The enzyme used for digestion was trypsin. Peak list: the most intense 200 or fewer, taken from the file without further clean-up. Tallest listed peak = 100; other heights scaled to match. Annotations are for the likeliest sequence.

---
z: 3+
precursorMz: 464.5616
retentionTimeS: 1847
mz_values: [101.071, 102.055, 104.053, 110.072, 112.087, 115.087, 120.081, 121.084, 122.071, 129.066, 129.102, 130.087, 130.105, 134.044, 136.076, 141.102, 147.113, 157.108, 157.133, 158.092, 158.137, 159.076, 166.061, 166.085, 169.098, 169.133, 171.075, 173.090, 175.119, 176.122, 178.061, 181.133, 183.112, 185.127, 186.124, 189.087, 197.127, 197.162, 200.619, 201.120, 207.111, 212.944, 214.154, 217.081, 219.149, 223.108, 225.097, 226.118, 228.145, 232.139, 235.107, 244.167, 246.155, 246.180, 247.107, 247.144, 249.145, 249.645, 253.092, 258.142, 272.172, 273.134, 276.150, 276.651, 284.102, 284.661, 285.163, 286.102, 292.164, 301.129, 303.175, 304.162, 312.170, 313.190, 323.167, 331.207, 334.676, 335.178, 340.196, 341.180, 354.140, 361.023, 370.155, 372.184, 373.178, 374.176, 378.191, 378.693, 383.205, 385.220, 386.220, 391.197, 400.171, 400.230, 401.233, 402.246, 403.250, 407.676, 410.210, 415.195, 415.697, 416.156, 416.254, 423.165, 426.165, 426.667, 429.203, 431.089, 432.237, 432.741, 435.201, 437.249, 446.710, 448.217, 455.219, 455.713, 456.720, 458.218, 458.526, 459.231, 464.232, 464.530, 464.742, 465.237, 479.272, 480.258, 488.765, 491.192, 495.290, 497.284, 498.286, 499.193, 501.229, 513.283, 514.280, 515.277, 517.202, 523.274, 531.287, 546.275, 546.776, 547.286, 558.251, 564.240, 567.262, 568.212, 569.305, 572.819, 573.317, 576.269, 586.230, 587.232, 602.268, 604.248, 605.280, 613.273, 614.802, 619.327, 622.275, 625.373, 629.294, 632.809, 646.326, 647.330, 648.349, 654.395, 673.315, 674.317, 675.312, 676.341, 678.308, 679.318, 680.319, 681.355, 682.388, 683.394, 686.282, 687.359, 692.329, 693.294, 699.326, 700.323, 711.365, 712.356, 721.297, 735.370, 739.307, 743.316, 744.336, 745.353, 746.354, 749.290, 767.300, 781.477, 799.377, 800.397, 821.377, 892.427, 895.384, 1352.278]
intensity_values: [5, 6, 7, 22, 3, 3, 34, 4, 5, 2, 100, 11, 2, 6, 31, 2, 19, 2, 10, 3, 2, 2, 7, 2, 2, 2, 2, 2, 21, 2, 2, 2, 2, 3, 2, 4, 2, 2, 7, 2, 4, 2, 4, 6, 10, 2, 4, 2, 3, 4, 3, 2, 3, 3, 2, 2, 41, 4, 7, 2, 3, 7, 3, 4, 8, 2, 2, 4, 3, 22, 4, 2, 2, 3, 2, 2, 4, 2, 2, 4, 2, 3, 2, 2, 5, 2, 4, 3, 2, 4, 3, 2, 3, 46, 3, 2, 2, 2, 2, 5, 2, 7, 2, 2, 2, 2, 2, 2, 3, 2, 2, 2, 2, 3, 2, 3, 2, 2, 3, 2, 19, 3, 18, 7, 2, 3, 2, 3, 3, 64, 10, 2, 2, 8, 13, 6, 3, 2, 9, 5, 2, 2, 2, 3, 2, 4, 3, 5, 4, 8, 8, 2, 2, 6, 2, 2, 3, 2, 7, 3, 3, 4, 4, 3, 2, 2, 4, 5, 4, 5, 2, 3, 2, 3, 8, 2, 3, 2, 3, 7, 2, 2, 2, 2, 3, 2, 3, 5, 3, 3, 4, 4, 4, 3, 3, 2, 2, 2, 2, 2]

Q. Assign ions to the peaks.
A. [(175.119, "y1"), (232.139, "y2"), (303.175, "y3"), (400.230, "y4"), (200.619, "y4++"), (497.284, "y5"), (249.145, "y5++"), (625.373, "y6"), (313.190, "y6++"), (488.765, "y9++"), (546.275, "y10++"), (614.802, "y11++"), (410.210, "y11+++"), (301.129, "b2"), (416.156, "b3"), (517.202, "b4"), (767.300, "b6"), (895.384, "b7"), (157.108, "y1-H2O"), (158.092, "y1-NH3"), (383.205, "y4-NH3"), (480.258, "y5-NH3"), (499.193, "b4-H2O"), (586.230, "b5-H2O"), (749.290, "b6-H2O"), (273.134, "a2"), (739.307, "a6"), (226.118, "PAG internal"), (354.140, "HDT internal"), (110.072, "immonium H"), (112.087, "immonium R-NH3"), (136.076, "immonium Y"), (176.122, "y1 isotope"), (201.120, "y4++ isotope"), (249.645, "y5++ isotope"), (401.233, "y4 isotope"), (498.286, "y5 isotope"), (546.776, "y10++ isotope"), (587.232, "b5-H2O isotope")]

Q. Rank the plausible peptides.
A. {"YHDTSYKPPAGR": 0.99}